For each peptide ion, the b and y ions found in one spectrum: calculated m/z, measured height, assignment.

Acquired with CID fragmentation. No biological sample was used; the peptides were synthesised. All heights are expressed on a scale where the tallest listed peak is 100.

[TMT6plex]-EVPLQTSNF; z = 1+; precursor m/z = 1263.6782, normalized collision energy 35
- 359.213 [13] b1
- 458.281 [79] b2
- 555.334 [10] b3
- 596.267 [4] y5
- 668.418 [41] b4
- 709.352 [2] y6
- 796.477 [91] b5
- 806.404 [97] y7
- 897.524 [53] b6
- 905.473 [36] y8
- 984.556 [36] b7
- 1098.599 [100] b8

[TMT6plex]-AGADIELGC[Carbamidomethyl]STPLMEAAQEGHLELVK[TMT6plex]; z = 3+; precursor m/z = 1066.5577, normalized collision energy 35
- 358.229 [2] b2
- 359.239 [10] y4(2+)
- 376.276 [60] y1
- 429.266 [13] b3
- 475.344 [10] y2
- 484.311 [17] y6(2+)
- 512.821 [13] y7(2+)
- 544.293 [52] b4
- 577.343 [6] y8(2+)
- 588.428 [27] y3
- 641.372 [5] y9(2+)
- 657.377 [32] b5
- 676.890 [25] y10(2+)
- 712.409 [16] y11(2+)
- 717.471 [49] y4
- 776.930 [5] y12(2+)
- 786.419 [51] b6
- 830.555 [43] y5
- 842.451 [33] y13(2+)
- 899.504 [54] b7
- 947.519 [48] y15(2+)
- 956.525 [17] b8
- 967.614 [35] y6
- 998.043 [24] y16(2+)
- 1024.635 [100] y7
- 1116.556 [17] b9
- 1121.574 [3] y18(2+)
- 1150.085 [24] y19(2+)
- 1153.678 [27] y8
- 1184.559 [48] b21(2+)
- 1203.588 [25] b10
- 1206.627 [52] y20(2+)
- 1241.101 [29] b22(2+)
- 1271.148 [16] y21(2+)
- 1281.736 [27] y9
- 1304.635 [68] b11
- 1305.623 [60] b23(2+)
- 1327.690 [62] y22(2+)
- 1352.774 [24] y10
- 1362.165 [35] b24(2+)
- 1385.204 [5] y23(2+)
- 1401.688 [10] b12
- 1411.699 [76] b25(2+)
- 1420.722 [13] y24(2+)
- 1423.811 [16] y11
- 1449.233 [10] y25(2+)
- 1514.772 [16] b13
- 1552.853 [10] y12
- 1645.813 [8] b14
- 1683.894 [8] y13
- 1774.855 [8] b15
- 1845.892 [8] b16
- 1916.930 [3] b17

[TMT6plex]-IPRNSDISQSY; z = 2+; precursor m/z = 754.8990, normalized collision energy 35
- 269.113 [5] y2
- 343.254 [36] b1
- 397.172 [2] y3
- 399.245 [3] b5(2+)
- 440.307 [1] b2
- 456.759 [96] b6(2+)
- 484.204 [2] y4
- 513.301 [12] b7(2+)
- 535.249 [2] y9(2+)
- 556.817 [9] b8(2+)
- 583.775 [2] y10(2+)
- 596.408 [4] b3
- 597.288 [10] y5
- 620.846 [83] b9(2+)
- 664.362 [100] b10(2+)
- 710.451 [5] b4
- 797.483 [3] b5
- 912.510 [33] b6
- 913.390 [12] y8
- 1025.594 [17] b7
- 1069.491 [2] y9
- 1112.626 [12] b8
- 1166.544 [99] y10
- 1240.685 [11] b9

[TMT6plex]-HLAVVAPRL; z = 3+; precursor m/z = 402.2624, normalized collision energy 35
- 240.660 [12] b2(2+)
- 276.179 [3] b3(2+)
- 325.713 [100] b4(2+)
- 327.719 [14] y6(2+)
- 367.229 [37] b1
- 375.247 [47] b5(2+)
- 385.256 [60] y3
- 410.766 [26] b6(2+)
- 456.293 [84] y4
- 480.313 [24] b2
- 551.350 [68] b3
- 555.361 [93] y5
- 650.419 [34] b4
- 654.430 [41] y6
- 725.467 [4] y7
- 749.487 [2] b5

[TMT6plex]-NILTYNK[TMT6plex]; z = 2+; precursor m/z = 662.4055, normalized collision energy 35
- 344.213 [39] b1
- 376.276 [12] y1
- 457.297 [47] b2
- 490.319 [21] y2
- 570.381 [48] b3
- 653.382 [100] y3
- 671.429 [14] b4
- 754.430 [63] y4
- 834.492 [9] b5
- 867.514 [69] y5
- 948.535 [12] b6
- 980.598 [24] y6

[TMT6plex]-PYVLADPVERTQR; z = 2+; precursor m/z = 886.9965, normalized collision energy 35
- 404.225 [12] y3
- 443.249 [10] y7(2+)
- 490.286 [56] b2
- 500.762 [5] y8(2+)
- 560.326 [20] y4
- 589.355 [100] b3
- 685.388 [12] b10(2+)
- 702.439 [73] b4
- 735.911 [2] b11(2+)
- 773.476 [59] b5
- 788.437 [5] y6
- 799.941 [29] b12(2+)
- 888.503 [17] b6
- 1000.517 [7] y8
- 1071.554 [5] y9
- 1084.624 [5] b8
- 1184.638 [5] y10
- 1213.667 [15] b9
- 1369.768 [5] b10
- 1598.874 [15] b12

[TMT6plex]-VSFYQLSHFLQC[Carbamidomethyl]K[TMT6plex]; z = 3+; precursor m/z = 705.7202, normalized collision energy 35
- 329.239 [3] b1
- 376.276 [77] y1
- 389.228 [2] y4(2+)
- 416.271 [2] b2
- 462.762 [8] y5(2+)
- 531.292 [28] y6(2+)
- 536.306 [62] y2
- 563.339 [13] b3
- 574.808 [16] y7(2+)
- 596.322 [65] b8(2+)
- 631.350 [7] y8(2+)
- 664.365 [73] y3
- 669.856 [100] b9(2+)
- 695.379 [12] y9(2+)
- 726.402 [35] b4
- 776.911 [12] y10(2+)
- 777.449 [78] y4
- 790.427 [50] b11(2+)
- 850.445 [2] y11(2+)
- 854.461 [28] b5
- 870.443 [26] b12(2+)
- 893.961 [20] y12(2+)
- 924.517 [54] y5
- 967.545 [19] b6
- 1054.577 [35] b7
- 1061.576 [10] y6
- 1148.608 [4] y7
- 1191.636 [1] b8

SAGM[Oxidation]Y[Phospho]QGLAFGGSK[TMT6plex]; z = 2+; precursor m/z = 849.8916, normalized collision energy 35
- 363.133 [1] b4
- 376.276 [29] y1
- 454.774 [2] y7(2+)
- 463.308 [8] y2
- 483.285 [2] y8(2+)
- 520.329 [15] y3
- 547.314 [4] y9(2+)
- 577.351 [100] y4
- 606.163 [15] b5
- 668.829 [5] y10(2+)
- 724.419 [100] y5
- 734.221 [21] b6
- 742.346 [16] y11(2+)
- 770.857 [47] y12(2+)
- 791.243 [15] b7
- 795.456 [87] y6
- 806.376 [27] y13(2+)
- 904.327 [17] b8
- 908.540 [12] y7
- 965.562 [43] y8
- 975.364 [17] b9
- 1093.620 [17] y9
- 1122.433 [18] b10
- 1179.454 [6] b11
- 1236.475 [1] b12
- 1323.508 [9] b13
- 1336.650 [8] y10
- 1483.685 [3] y11
- 1540.707 [2] y12

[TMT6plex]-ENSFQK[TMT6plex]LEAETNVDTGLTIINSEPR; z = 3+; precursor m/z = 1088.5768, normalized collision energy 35
- 359.213 [3] b1
- 401.214 [1] y3
- 473.256 [4] b2
- 488.246 [3] y4
- 560.288 [2] b3
- 596.840 [9] b6(2+)
- 602.289 [10] y5
- 653.382 [14] b7(2+)
- 658.346 [1] y12(2+)
- 707.356 [3] b4
- 715.373 [14] y6
- 717.903 [41] b8(2+)
- 753.422 [23] b9(2+)
- 815.426 [1] y15(2+)
- 817.943 [48] b10(2+)
- 828.457 [10] y7
- 835.415 [5] b5
- 868.467 [19] b11(2+)
- 915.466 [2] y17(2+)
- 925.488 [55] b12(2+)
- 929.505 [20] y8
- 975.023 [52] b13(2+)
- 979.987 [4] y18(2+)
- 1032.536 [100] b14(2+)
- 1042.589 [9] y9
- 1099.611 [15] y10
- 1111.571 [14] b16(2+)
- 1168.113 [24] b17(2+)
- 1192.673 [4] b6
- 1200.658 [45] y11
- 1215.158 [6] y20(2+)
- 1218.637 [17] b18(2+)
- 1275.179 [5] b19(2+)
- 1279.187 [4] y21(2+)
- 1305.757 [10] b7
- 1315.685 [34] y12
- 1331.721 [18] b20(2+)
- 1352.721 [4] y22(2+)
- 1388.742 [12] b21(2+)
- 1396.237 [1] y23(2+)
- 1414.754 [12] y13
- 1432.258 [4] b22(2+)
- 1434.799 [4] b8
- 1453.259 [9] y24(2+)
- 1496.779 [29] b23(2+)
- 1505.836 [4] b9
- 1528.797 [10] y14
- 1545.306 [9] b24(2+)
- 1629.844 [13] y15
- 1634.879 [4] b10
- 1758.887 [5] y16
- 1829.924 [8] y17
- 1949.038 [2] b13
- 1958.967 [2] y18